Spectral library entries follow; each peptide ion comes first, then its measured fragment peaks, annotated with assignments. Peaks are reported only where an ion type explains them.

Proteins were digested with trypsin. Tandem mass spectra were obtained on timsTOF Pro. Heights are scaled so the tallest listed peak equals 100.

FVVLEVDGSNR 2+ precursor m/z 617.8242
- 213.158:4 (VL internal)
- 219.145:14 (a2)
- 247.143:8 (b2)
- 346.211:14 (b3)
- 416.191:7 (y4-NH3)
- 433.210:23 (y4)
- 459.290:4 (b4)
- 548.243:20 (y5)
- 588.341:5 (b5)
- 629.299:3 (y6-H2O)
- 630.276:5 (y6-NH3)
- 647.307:57 (y6)
- 758.340:9 (y7-H2O)
- 776.351:93 (y7)
- 871.414:3 (y8-H2O)
- 889.432:100 (y8)
- 988.502:88 (y9)
Match confidence: very strong

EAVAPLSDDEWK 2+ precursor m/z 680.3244
- 282.141:2 (b3-H2O)
- 300.153:9 (b3)
- 316.125:3 (EW internal)
- 333.190:2 (y2)
- 447.135:5 (SDDE internal)
- 462.230:4 (y3)
- 528.226:6 (PLSDD internal)
- 559.253:2 (y4-H2O)
- 577.256:2 (y4)
- 657.266:8 (PLSDDE internal)
- 692.284:8 (y5)
- 779.317:25 (y6)
- 892.400:15 (y7)
- 971.449:6 (y8-H2O)
- 989.453:100 (y8)
- 1060.489:44 (y9)
- 1159.556:8 (y10)
Match confidence: very strong

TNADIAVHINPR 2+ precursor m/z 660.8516
- 216.093:5 (b2)
- 255.143:8 (y2-NH3)
- 287.133:8 (b3)
- 301.113:8 (NAD internal)
- 384.148:7 (b4-H2O)
- 385.135:5 (b4-NH3)
- 386.212:16 (y3)
- 402.159:38 (b4)
- 460.274:4 (y8^2+)
- 499.294:47 (y4)
- 515.240:11 (b5)
- 517.785:4 (y9^2+)
- 619.332:5 (y5-NH3)
- 636.354:93 (y5)
- 652.339:17 (p-NH3^2+)
- 668.319:11 (b7-NH3)
- 735.420:50 (y6)
- 789.428:8 (y7-NH3)
- 806.457:100 (y7)
- 822.409:4 (b8)
- 919.541:36 (y8)
- 1034.569:18 (y9)
- 1035.572:21 (y9 M+1)
- 1105.611:31 (y10)
Match confidence: very strong

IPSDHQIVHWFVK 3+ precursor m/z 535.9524
- 246.180:14 (y2)
- 468.181:25 (SDHQ internal)
- 478.274:17 (HQIV internal)
- 565.235:72 (PSDHQ internal)
- 579.326:100 (y4)
- 597.329:12 (y9^2+)
- 660.306:21 (b6-H2O)
- 678.321:95 (b6)
- 698.364:15 (y11^2+)
- 716.388:52 (y5)
- 815.459:58 (y6)
- 890.462:18 (b8)
- 928.542:19 (y7)
- 1056.602:44 (y8)
- 1492.758:65 (y12)
Match confidence: very strong

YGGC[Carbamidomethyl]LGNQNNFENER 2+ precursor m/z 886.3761
- 410.142:1 (a4)
- 418.197:1 (y3)
- 438.144:5 (b4)
- 547.241:5 (y4)
- 551.221:4 (b5)
- 608.245:4 (b6)
- 722.289:2 (b7)
- 747.818:2 (y12^2+)
- 808.353:5 (y6)
- 850.342:1 (b8)
- 877.368:4 (p-H2O^2+)
- 922.400:4 (y7)
- 1033.435:2 (y8-NH3)
- 1050.444:6 (y8)
- 1164.501:2 (y9)
- 1204.490:1 (y10-NH3)
- 1221.509:9 (y10)
- 1225.482:1 (b11)
- 1551.639:7 (y13)
- 1771.728:100 (p)
Match confidence: very strong

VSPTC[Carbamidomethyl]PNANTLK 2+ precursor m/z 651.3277
- 260.196:2 (y2)
- 341.124:11 (PTC[Carbamidomethyl]-H2O internal)
- 359.135:9 (PTC[Carbamidomethyl] internal)
- 397.180:3 (PNAN internal)
- 475.283:5 (y4)
- 601.789:16 (y11^2+)
- 611.313:3 (PNANTL internal)
- 642.318:2 (p-H2O^2+)
- 660.364:9 (y6)
- 739.398:2 (y7-H2O)
- 757.417:100 (y7)
- 917.443:55 (y8)
- 1000.483:9 (y9-H2O)
- 1001.485:10 (y9-H2O M+1)
- 1018.494:42 (y9)
- 1115.545:97 (y10)
- 1184.562:12 (y11-H2O)
Match confidence: very strong